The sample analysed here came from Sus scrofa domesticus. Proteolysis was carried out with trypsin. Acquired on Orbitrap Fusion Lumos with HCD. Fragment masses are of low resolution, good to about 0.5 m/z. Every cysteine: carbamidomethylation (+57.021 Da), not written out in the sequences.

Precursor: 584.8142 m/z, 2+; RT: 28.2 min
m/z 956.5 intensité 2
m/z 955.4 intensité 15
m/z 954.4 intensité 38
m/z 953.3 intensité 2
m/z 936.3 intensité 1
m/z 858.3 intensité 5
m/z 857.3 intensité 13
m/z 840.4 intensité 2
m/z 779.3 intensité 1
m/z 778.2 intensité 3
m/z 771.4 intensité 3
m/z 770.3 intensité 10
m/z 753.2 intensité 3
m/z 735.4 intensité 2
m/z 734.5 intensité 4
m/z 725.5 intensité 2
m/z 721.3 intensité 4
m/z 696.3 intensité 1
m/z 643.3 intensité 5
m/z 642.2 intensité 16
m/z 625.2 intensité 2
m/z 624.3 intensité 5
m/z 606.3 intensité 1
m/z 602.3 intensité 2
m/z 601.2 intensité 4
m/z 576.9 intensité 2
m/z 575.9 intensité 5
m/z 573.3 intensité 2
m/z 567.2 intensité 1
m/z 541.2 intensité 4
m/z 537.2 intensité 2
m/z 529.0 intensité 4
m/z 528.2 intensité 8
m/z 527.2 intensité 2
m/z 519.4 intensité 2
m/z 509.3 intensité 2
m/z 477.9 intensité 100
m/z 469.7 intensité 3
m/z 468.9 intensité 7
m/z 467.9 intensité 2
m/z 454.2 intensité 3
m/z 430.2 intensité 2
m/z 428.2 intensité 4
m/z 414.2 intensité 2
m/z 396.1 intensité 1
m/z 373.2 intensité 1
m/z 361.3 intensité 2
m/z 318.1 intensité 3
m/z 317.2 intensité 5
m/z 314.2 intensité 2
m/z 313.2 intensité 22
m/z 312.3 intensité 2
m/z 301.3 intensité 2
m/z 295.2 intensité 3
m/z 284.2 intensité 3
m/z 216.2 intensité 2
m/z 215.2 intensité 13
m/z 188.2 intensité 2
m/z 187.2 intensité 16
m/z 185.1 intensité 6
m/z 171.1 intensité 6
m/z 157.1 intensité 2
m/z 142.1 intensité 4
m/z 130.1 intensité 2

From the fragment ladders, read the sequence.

Neutral precursor mass: 1167.614 Da, from m/z 584.8142 at charge 2+.

y series from the C-terminal end, starting value H2O + H+ (19.018):
y(n) 185.1: +166.1 = residues left unassigned
y(n) 313.2: +128.1 = K/Q
y(n) 428.2: +115.0 = D
y(n) 541.2: +113.0 = L/I
y(n) 642.2: +101.0 = T
y(n) 770.3: +128.1 = K/Q
y(n) 857.3: +87.0 = S
y(n) 954.4: +97.1 = P
Between the last y ion and the whole peptide (MH+): 214.2 = a mass that would fit D + V, or L/I + T

b ions: N-terminus first, starting mass one proton (1.007):
b2 215.2: +214.2 = a mass that would fit D + V, or L/I + T
b(n) 527.2: +312.0 = possibly R + R

Sequence with mass gaps: [214.2]PS(K/Q)TLD(K/Q)[166.1]. L is written for L/I.

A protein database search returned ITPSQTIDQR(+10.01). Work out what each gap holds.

214.2 = IT (calculated 214.132)
166.1 = R(+10.01) (calculated 166.109)
Its calculated mass is 1167.612 Da, and the precursor gives 1167.614.

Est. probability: 99%
Assigned peaks: y1 = 185.1 | a2 = 187.2 | b2 = 215.2 | a3 = 284.2 | y2 = 313.2 | y3 = 428.2 | y8^2 = 477.9 | b5 = 527.2 | y9^2 = 528.2 | y4 = 541.2 | precursor-H2O^2 = 575.9 | y5-H2O = 624.3 | y5 = 642.2 | y5 isotope = 643.3 | y6-NH3 = 753.2 | y6 = 770.3 | y6 isotope = 771.4 | y7 = 857.3 | y7 isotope = 858.3 | y8 = 954.4 | y8 isotope = 955.4